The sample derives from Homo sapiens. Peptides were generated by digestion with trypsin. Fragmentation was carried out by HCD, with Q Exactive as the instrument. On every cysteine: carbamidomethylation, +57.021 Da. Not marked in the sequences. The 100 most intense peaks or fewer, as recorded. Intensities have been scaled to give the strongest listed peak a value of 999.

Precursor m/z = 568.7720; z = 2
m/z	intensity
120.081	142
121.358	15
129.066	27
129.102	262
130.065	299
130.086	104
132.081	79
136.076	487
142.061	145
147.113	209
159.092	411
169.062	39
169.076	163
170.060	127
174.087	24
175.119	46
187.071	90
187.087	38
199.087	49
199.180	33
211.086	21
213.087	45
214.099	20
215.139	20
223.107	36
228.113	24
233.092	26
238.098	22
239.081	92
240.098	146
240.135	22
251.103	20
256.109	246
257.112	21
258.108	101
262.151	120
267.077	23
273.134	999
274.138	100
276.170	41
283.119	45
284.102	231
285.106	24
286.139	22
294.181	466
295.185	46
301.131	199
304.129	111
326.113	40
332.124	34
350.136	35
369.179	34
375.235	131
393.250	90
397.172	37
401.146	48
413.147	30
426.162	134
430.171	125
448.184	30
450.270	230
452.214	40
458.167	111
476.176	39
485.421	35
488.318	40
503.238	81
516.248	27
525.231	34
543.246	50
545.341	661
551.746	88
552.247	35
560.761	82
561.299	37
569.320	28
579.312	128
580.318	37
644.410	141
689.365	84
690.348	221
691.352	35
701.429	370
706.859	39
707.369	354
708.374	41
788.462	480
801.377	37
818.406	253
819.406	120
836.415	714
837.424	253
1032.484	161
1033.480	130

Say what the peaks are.
m/z 120.081: imm(F)
m/z 129.102: y1-H2O
m/z 130.086: y1-NH3
m/z 147.113: y1
m/z 159.092: imm(W)
m/z 169.062: internal EG-H2O
m/z 187.071: internal EG
m/z 240.098: internal EQ-H2O
m/z 258.108: internal EQ
m/z 273.134: a2
m/z 274.138: a2 M+1
m/z 276.170: y2-H2O
m/z 283.119: b2-H2O
m/z 284.102: b2-NH3
m/z 285.106: b2-NH3 M+1
m/z 286.139: internal EGV
m/z 294.181: y2
m/z 295.185: y2 M+1
m/z 301.131: b2
m/z 393.250: y3
m/z 413.147: b3-NH3
m/z 430.171: b3
m/z 450.270: y4
m/z 503.238: y8-NH3^2
m/z 561.299: y5-H2O
m/z 579.312: y5
m/z 580.318: y5 M+1
m/z 689.365: y6-H2O
m/z 690.348: y6-NH3
m/z 691.352: y6-NH3 M+1
m/z 707.369: y6
m/z 708.374: y6 M+1
m/z 818.406: y7-H2O
m/z 819.406: y7-H2O M+1
m/z 836.415: y7
m/z 837.424: y7 M+1

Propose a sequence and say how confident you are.
NWEQEGVFK 99%

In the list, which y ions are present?
y1, y2, y3, y4, y5, y6 and y7.

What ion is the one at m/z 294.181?
Identity of m/z 294.181: y2 - the last 2 residues (FK), charge 1+.